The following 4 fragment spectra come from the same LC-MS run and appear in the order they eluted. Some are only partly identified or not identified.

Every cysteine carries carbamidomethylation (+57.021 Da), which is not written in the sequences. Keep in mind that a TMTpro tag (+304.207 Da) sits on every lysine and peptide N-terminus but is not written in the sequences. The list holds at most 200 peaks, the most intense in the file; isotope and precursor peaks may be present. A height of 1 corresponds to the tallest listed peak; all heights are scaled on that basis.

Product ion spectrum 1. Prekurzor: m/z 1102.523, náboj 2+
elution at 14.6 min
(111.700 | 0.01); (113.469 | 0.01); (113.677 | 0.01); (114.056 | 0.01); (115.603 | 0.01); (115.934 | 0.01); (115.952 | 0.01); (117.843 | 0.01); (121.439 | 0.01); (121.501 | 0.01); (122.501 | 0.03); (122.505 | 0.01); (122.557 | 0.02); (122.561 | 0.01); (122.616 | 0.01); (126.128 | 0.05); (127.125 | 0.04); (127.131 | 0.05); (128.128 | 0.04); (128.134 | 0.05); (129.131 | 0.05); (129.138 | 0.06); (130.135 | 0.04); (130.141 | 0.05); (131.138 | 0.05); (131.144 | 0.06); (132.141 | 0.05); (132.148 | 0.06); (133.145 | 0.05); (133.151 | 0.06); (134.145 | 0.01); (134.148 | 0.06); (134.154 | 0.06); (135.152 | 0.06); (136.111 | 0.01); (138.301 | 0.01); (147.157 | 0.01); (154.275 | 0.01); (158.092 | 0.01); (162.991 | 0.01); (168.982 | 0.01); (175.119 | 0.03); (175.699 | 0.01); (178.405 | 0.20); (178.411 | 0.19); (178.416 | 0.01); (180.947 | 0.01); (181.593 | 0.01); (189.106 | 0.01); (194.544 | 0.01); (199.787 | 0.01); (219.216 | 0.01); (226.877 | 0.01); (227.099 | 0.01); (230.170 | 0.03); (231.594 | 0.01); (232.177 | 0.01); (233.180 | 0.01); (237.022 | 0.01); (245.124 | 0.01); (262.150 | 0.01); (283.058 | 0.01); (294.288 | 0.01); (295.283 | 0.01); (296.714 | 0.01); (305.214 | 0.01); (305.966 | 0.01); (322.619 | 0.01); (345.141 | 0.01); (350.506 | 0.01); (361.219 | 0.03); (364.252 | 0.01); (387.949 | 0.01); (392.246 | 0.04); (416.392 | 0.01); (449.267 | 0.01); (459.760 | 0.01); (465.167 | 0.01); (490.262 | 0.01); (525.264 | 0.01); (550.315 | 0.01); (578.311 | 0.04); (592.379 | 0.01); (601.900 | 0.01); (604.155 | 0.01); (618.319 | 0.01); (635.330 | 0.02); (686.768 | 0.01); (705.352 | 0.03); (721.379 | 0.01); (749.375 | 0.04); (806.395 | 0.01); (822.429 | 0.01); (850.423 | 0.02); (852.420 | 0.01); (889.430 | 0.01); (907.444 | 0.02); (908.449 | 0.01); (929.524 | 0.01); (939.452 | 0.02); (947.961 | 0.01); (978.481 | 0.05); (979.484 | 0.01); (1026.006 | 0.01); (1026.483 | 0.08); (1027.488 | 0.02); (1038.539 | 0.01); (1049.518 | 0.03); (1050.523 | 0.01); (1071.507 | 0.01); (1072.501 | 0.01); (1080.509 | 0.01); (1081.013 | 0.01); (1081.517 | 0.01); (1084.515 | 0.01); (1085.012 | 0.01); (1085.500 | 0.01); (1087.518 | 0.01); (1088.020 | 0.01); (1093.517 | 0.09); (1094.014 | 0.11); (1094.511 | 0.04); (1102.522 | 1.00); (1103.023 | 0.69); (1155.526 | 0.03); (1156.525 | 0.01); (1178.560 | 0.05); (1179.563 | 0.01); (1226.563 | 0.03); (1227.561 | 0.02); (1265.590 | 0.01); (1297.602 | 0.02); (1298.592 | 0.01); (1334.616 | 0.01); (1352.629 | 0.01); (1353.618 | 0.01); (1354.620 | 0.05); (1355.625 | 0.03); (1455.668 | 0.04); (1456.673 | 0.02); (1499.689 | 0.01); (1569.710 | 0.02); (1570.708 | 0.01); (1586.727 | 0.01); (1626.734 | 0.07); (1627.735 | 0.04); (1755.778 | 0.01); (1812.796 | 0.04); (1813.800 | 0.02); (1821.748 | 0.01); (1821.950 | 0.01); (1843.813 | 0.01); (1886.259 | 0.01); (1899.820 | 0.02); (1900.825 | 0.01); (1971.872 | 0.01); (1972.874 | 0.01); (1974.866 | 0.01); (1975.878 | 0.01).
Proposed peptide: SGEGNTGAAESSFSQEVSR
Reliability: 99%
Source protein: Nucleoprotein TPR (TPR, P12270)
Ions assigned:
y1	175.119
y2	262.150
y3	361.219
y4	490.262
y5	618.319
y6	705.352
y7	852.420
y8	939.452
y9	1026.483
y10	1155.526
y11	1226.563
y12	1297.602
y13	1354.620
y14	1455.668
y15	1569.710
y16	1626.734
y17	1755.778
y18	1812.796
b1	392.246
b2	449.267
b3	578.311
b4	635.330
b5	749.375
b6	850.423
b7	907.444
b8	978.481
b9	1049.518
b10	1178.560
b11	1265.590
b12	1352.629
b13	1499.689
b14	1586.727
b16	1843.813
y1-NH3	158.092
y2-NH3	245.124
b7-H2O	889.430
b12-H2O	1334.616
a1	364.252
a3	550.315
a5	721.379
a6	822.429
precursor-H2O++	1093.517
precursor++	1102.522
internal SQE	345.141
intact tag	305.214
reporter ion	126.128
reporter ion	127.125
reporter ion	127.131
reporter ion	128.128
reporter ion	128.134
reporter ion	129.131
reporter ion	129.138
reporter ion	130.135
reporter ion	130.141
reporter ion	131.138
reporter ion	131.144
reporter ion	132.141
reporter ion	132.148
reporter ion	133.145
reporter ion	133.151
reporter ion	134.145
reporter ion	134.148
reporter ion	134.154
reporter ion	135.152
b7 isotope	908.449
b8 isotope	979.484
y9 isotope	1027.488
b9 isotope	1050.523
precursor-H2O++ isotope	1094.014
precursor-H2O++ 2nd isotope	1094.511
precursor++ isotope	1103.023
y10 isotope	1156.525
b10 isotope	1179.563
y11 isotope	1227.561
y13 isotope	1355.625
y14 isotope	1456.673
y15 isotope	1570.708
y16 isotope	1627.735
y18 isotope	1813.800

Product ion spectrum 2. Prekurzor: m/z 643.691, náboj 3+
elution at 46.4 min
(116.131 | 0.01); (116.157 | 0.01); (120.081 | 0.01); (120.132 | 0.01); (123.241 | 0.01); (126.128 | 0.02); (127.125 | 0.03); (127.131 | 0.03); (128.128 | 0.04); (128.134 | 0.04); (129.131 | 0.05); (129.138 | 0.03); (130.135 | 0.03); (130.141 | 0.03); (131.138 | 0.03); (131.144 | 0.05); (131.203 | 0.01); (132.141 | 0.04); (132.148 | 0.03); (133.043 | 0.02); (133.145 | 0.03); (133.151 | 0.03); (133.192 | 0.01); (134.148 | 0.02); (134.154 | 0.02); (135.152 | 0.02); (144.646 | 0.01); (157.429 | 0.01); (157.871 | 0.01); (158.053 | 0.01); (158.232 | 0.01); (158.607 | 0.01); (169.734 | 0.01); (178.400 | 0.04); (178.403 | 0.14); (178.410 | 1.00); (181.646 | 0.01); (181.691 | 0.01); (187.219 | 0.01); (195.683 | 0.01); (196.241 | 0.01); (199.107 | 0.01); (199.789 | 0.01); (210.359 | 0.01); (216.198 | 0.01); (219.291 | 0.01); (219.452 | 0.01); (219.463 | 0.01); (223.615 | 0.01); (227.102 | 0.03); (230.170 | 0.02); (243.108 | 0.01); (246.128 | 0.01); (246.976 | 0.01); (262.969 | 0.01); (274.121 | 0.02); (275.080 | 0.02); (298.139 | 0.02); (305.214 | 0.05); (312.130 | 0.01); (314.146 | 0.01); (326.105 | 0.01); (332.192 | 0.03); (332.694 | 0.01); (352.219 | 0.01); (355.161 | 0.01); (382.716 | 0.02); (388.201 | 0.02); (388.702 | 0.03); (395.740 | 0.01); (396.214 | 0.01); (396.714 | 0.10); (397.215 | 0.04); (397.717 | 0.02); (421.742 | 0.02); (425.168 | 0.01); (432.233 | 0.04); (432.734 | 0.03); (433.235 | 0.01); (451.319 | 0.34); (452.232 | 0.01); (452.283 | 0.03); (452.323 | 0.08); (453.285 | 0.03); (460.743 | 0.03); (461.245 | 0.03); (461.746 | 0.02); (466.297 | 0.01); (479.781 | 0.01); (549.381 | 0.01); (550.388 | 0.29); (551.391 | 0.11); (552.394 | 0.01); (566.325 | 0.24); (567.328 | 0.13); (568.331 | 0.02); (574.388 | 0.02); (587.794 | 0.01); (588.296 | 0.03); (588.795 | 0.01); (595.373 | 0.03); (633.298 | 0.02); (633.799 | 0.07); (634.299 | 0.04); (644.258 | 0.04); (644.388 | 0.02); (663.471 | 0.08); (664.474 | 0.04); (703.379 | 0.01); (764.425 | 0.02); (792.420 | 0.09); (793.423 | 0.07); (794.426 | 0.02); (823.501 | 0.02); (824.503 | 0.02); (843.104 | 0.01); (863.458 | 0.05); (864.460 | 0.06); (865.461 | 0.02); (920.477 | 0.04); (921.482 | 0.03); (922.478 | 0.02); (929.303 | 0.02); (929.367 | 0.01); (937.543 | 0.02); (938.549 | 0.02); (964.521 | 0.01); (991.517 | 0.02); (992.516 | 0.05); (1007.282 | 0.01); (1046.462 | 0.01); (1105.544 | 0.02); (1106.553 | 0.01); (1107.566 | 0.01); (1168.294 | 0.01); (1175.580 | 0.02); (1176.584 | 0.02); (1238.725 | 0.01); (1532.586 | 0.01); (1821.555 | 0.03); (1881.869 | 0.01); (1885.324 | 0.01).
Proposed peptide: FNPEAGANCLVK isolated at M+1
Reliability: 99%
Source protein: Kinetochore protein NDC80 homolog (NDC80, O14777)
Ions assigned:
y1	451.319
y2	550.388
y3	663.471
y4	823.501
y5	937.543
b1	452.283
b2	566.325
b4	792.420
b5	863.458
b6	920.477
b7	991.517
a4	764.425
internal GAN	243.108
internal PEA	298.139
internal AGAN	314.146
internal PEAG	355.161
imm. F	120.081
imm. C(cam)	133.043
intact tag	305.214
reporter ion	126.128
reporter ion	127.125
reporter ion	127.131
reporter ion	128.128
reporter ion	128.134
reporter ion	129.131
reporter ion	129.138
reporter ion	130.135
reporter ion	130.141
reporter ion	131.138
reporter ion	131.144
reporter ion	132.141
reporter ion	132.148
reporter ion	133.145
reporter ion	133.151
reporter ion	134.148
reporter ion	134.154
reporter ion	135.152
y1 isotope	452.323
y2 isotope	551.391
y2 2nd isotope	552.394
b2 isotope	567.328
b2 2nd isotope	568.331
y3 isotope	664.474
b4 isotope	793.423
b4 2nd isotope	794.426
y4 isotope	824.503
b5 isotope	864.460
b5 2nd isotope	865.461
b6 isotope	921.482
b6 2nd isotope	922.478
y5 isotope	938.549
b7 isotope	992.516

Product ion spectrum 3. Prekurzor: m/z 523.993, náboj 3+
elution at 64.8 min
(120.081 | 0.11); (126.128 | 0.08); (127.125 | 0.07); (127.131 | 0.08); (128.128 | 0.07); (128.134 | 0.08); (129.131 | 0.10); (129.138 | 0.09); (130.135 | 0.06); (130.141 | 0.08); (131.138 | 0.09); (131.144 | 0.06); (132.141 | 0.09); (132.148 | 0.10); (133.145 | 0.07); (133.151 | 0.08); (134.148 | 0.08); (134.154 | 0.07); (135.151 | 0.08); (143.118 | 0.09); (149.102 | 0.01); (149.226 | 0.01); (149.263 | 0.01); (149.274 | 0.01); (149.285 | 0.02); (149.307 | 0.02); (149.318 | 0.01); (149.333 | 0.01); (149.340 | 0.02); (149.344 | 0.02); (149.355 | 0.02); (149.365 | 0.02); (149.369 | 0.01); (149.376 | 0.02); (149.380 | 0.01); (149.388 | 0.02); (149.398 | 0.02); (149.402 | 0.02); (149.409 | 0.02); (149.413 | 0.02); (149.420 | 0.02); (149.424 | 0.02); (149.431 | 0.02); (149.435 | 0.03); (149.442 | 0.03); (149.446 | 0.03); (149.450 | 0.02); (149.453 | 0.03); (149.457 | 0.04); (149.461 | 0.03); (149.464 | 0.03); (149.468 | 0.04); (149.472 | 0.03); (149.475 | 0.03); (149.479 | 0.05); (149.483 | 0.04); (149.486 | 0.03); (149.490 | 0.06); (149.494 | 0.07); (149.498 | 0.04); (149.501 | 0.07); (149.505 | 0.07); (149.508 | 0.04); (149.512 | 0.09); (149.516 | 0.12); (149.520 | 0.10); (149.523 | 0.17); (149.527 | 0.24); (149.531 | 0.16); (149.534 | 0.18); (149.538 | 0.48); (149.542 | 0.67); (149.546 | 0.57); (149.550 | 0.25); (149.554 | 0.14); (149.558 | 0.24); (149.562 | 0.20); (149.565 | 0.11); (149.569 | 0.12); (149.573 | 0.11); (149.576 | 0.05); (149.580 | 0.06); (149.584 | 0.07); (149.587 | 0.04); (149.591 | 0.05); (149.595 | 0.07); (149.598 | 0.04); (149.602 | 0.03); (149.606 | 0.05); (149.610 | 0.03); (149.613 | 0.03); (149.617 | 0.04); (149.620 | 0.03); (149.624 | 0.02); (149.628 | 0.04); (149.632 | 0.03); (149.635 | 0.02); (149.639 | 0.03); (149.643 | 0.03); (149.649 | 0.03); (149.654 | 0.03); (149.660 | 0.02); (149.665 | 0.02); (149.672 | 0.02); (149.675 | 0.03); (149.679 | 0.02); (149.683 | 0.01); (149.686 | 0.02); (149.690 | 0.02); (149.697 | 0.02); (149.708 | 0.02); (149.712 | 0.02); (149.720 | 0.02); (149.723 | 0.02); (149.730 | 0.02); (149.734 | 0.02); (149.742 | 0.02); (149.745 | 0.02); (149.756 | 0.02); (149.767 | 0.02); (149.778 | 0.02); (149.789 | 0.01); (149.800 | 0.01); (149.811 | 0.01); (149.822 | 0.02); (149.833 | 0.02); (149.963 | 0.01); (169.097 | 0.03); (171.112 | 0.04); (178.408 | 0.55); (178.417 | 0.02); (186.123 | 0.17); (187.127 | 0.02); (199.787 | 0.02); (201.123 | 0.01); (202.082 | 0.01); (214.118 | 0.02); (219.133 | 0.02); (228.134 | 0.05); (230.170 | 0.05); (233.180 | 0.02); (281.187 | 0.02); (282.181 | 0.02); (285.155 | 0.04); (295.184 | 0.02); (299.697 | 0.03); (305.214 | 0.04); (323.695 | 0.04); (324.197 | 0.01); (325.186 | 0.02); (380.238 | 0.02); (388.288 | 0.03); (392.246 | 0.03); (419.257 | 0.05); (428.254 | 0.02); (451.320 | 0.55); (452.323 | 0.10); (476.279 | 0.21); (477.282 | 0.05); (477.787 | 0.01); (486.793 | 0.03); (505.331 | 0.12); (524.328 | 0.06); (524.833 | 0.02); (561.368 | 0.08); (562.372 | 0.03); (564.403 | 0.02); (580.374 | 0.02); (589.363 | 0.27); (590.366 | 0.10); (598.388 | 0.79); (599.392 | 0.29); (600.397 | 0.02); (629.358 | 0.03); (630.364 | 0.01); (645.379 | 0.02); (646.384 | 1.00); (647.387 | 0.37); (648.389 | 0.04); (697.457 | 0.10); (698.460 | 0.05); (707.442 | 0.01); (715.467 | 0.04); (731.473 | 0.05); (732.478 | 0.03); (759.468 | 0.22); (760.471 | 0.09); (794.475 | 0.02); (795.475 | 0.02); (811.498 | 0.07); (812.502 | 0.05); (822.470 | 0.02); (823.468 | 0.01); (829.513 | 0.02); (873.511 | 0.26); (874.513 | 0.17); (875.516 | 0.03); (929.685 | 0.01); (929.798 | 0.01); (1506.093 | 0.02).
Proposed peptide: NGLGINVFK
Reliability: 99%
Source protein: Nicotinamide phosphoribosyltransferase (NAMPT, P43490)
Ions assigned:
y1	451.320
y2	598.388
y2++	299.697
y3	697.457
y4	811.498
b1	419.257
b2	476.279
b3	589.363
b4	646.384
b5	759.468
b6	873.511
y2-H2O	580.374
y4-NH3	794.475
b4-NH3	629.358
a3	561.368
a5	731.473
internal GLG	228.134
internal GIN	285.155
imm. F	120.081
intact tag	305.214
reporter ion	126.128
reporter ion	127.125
reporter ion	127.131
reporter ion	128.128
reporter ion	128.134
reporter ion	129.131
reporter ion	129.138
reporter ion	130.135
reporter ion	130.141
reporter ion	131.138
reporter ion	131.144
reporter ion	132.141
reporter ion	132.148
reporter ion	133.145
reporter ion	133.151
reporter ion	134.148
reporter ion	134.154
reporter ion	135.151
y1 isotope	452.323
b2 isotope	477.282
a3 isotope	562.372
b3 isotope	590.366
y2 isotope	599.392
y2 2nd isotope	600.397
b4-NH3 isotope	630.364
b4 isotope	647.387
b4 2nd isotope	648.389
y3 isotope	698.460
a5 isotope	732.478
b5 isotope	760.471
y4-NH3 isotope	795.475
y4 isotope	812.502
b6 isotope	874.513
b6 2nd isotope	875.516

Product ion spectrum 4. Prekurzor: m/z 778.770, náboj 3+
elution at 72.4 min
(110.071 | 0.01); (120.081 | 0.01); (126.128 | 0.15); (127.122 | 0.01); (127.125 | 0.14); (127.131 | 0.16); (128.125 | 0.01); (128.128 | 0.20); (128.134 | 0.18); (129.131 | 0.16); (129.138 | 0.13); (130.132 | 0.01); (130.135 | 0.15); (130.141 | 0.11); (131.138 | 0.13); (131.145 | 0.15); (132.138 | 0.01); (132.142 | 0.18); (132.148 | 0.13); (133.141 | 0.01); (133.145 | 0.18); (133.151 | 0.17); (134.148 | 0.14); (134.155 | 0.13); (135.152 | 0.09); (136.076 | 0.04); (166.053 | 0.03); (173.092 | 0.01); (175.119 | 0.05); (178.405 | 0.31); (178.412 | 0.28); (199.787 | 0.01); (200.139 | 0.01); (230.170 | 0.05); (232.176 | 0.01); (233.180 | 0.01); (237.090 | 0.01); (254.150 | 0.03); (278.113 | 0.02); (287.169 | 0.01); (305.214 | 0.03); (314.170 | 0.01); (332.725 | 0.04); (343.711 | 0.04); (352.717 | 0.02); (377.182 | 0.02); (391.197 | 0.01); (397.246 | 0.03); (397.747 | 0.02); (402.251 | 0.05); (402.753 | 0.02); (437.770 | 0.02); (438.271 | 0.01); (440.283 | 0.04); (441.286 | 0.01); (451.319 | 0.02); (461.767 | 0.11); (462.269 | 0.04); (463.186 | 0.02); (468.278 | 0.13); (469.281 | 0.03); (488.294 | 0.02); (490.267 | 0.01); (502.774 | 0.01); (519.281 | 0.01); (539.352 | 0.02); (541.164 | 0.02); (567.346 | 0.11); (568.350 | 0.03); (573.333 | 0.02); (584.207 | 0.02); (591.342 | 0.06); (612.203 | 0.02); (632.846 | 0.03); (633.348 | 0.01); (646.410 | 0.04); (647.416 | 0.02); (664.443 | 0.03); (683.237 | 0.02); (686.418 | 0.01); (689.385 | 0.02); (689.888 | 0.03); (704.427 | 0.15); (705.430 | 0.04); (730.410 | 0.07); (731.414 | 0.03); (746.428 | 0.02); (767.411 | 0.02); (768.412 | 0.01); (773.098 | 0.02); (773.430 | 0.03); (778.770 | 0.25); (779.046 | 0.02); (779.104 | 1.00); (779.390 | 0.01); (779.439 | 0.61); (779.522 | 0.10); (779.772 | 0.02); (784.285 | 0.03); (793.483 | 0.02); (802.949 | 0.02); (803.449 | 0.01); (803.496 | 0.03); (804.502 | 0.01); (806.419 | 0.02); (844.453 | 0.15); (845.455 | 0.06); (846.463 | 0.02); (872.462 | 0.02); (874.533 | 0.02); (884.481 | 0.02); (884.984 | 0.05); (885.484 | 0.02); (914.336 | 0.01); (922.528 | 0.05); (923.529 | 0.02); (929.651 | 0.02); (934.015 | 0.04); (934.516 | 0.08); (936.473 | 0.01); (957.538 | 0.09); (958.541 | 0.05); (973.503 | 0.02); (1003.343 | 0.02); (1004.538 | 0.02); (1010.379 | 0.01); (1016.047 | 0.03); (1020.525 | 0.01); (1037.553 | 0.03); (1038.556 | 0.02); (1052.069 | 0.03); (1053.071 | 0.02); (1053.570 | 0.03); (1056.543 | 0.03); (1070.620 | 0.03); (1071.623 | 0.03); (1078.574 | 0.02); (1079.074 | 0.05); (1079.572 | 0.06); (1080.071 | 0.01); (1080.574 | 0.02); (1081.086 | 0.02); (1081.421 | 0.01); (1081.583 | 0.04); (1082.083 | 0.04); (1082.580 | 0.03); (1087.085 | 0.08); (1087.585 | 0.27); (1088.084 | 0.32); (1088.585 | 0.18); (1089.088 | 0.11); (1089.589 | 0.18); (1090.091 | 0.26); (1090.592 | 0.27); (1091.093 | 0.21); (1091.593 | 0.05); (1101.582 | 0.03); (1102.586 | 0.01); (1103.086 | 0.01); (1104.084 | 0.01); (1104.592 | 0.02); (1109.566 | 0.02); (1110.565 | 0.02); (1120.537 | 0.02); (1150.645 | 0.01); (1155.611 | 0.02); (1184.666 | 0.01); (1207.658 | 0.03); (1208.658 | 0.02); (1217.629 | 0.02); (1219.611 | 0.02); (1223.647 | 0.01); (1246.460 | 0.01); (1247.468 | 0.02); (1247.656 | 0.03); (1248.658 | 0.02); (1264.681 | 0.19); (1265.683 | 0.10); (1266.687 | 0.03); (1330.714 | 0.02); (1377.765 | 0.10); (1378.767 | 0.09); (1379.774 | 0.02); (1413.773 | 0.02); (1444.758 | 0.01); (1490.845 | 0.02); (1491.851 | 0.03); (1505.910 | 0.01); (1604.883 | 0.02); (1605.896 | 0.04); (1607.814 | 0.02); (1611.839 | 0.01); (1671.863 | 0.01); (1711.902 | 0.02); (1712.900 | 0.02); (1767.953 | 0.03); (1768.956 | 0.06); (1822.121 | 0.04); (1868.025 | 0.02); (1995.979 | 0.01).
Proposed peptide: no peptide assigned

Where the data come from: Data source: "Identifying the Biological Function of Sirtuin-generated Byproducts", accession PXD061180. Sample source (organism): Homo sapiens. Sample conditions: strain: HCT116; material: cell lysate; extract: soluble fraction after 48-58 °C heat gradient; multiplexed treatments: water control, O-acetyl-ADP-ribose, ADP-ribose, nicotinamide, NAD, AMP (1 mM each). Proteolytic enzyme: trypsin. The instrument in this experiment was Orbitrap Fusion Lumos; ions were fragmented by HCD.